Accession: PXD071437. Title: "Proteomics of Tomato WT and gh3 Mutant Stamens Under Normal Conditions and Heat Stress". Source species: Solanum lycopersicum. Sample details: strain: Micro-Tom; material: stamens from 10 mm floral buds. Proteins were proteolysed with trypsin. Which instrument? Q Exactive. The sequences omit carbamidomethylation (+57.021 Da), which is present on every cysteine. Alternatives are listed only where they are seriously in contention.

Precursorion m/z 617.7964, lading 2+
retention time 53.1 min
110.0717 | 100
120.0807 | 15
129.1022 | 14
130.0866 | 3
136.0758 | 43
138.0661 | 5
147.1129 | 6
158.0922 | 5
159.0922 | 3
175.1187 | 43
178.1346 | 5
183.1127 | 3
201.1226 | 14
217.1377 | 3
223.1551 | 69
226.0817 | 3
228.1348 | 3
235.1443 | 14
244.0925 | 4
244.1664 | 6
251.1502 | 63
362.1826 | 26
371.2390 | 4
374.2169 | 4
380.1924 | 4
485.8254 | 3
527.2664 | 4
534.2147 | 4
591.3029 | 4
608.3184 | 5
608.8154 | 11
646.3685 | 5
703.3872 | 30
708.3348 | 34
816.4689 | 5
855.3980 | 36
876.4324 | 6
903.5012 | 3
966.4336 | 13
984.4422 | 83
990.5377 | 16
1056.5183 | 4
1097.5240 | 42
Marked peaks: y1 +R = 175.1187, y6 = 708.3348, y7 +F = 855.3980, y8 +E = 984.4422, y9 +L = 1097.5240, b2 +HL = 251.1502, b3 +E = 380.1924, b4 +F = 527.2664, y1-NH3 = 158.0922, y8-H2O = 966.4336, b3-H2O = 362.1826, a2 = 223.1551, imm H = 110.0717, imm F = 120.0807, imm Y = 136.0758
Rank 1: HLEFPSYADR
How sure: near certain
Also possible: none close
Mods: none
Chemical formula: C56H79N15O17
Theoretical neutral mass: 1233.5778 Da
Precursor error: +0.3 ppm
Share of listed intensity explained: 75%
From protein: Isopropylmalate dehydrogenase-like domain-containing protein (LOC101253647, A0A3Q7F6D8)
Residues: 311-320